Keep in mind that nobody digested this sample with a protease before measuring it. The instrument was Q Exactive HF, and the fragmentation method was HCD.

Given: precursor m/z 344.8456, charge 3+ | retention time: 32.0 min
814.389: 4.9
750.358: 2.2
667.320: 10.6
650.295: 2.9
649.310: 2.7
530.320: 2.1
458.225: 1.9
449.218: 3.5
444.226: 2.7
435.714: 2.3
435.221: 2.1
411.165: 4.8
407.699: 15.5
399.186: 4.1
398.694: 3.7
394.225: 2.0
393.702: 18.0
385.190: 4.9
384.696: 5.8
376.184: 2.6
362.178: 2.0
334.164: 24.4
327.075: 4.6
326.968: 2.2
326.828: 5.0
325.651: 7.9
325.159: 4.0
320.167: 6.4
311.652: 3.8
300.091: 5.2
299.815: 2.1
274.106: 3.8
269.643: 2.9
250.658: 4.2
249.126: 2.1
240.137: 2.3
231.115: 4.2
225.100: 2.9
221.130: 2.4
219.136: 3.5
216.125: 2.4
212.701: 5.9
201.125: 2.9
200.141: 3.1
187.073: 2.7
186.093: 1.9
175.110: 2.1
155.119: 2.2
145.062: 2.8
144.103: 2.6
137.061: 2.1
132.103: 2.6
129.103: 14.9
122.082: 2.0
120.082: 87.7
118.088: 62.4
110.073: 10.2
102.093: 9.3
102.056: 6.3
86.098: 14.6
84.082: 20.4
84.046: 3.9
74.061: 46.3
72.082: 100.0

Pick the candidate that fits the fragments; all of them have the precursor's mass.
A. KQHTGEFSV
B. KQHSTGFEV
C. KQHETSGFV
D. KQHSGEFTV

The peptide is KQHSGEFTV (D).

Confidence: secure, 99%
Matched peaks: immonium V 72.082 | immonium T 74.061 | immonium E-H2O 84.046 | immonium K-NH3 84.082 | immonium E 102.056 | immonium H 110.073 | y1 118.088 | b2-H2O++ 120.082 | internal SG 145.062 | internal GE 187.073 | y2-H2O 201.125 | y2 219.136 | internal FT-CO 221.130 | internal HS 225.100 | internal FT-H2O 231.115 | b2-NH3 240.137 | internal FT 249.126 | b5++ 269.643 | internal SGE 274.106 | b6-H2O++ 325.159 | b6-NH3++ 325.651 | b6++ 334.164 | b3 394.225 | b7-H2O++ 398.694 | b7-NH3++ 399.186 | b7++ 407.699 | internal HSGE 411.165 | b8-H2O++ 449.218 | b8++ 458.225 | b6-H2O 649.310 | b6-NH3 650.295 | b6 667.320 | b7 814.389